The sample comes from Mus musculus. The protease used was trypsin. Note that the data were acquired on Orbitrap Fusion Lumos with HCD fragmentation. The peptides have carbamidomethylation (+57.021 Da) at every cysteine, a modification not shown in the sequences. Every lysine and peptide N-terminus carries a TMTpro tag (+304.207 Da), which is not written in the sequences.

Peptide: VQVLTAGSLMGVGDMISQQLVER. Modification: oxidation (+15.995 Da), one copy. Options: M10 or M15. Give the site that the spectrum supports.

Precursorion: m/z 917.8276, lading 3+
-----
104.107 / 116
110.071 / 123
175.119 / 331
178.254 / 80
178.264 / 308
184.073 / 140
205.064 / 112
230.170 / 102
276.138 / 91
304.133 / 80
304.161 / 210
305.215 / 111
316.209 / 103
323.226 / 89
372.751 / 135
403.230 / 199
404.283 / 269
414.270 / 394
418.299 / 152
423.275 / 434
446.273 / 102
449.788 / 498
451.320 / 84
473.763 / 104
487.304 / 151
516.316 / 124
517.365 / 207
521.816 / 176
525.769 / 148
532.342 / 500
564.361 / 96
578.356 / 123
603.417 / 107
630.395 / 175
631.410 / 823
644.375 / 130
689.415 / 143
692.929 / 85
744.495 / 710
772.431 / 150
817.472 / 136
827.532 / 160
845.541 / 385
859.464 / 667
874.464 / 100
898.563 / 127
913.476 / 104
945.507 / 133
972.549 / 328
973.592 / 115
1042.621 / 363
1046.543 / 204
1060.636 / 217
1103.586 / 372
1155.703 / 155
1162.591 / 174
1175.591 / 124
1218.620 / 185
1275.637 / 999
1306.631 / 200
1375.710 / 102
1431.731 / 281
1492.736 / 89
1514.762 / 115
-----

A fit to y9 at 1103.586, y11 at 1275.637 and y13 at 1431.731 is obtained with M10 and not with M15. The site is M10: VQVLTAGSLM[Oxidation]GVGDMISQQLVER.

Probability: 0.99
Fragment ions:
mz,ion
175.12,y1
304.16,y2
403.23,y3
516.32,y4
644.38,y5
772.43,y6
859.46,y7
972.55,y8
1103.59,y9
1218.62,y10
1275.64,y11
1431.73,y13
404.28,b1
532.34,b2
631.41,b3
744.50,b4
845.54,b5
973.59,b7
1060.64,b8
1514.76,y14-64
827.53,b5-18
898.56,b6-18
1042.62,b8-18
1155.70,b9-18
603.42,a3
205.06,internal M[Oxidation]G
304.13,internal M[Oxidation]GV
305.22,whole tag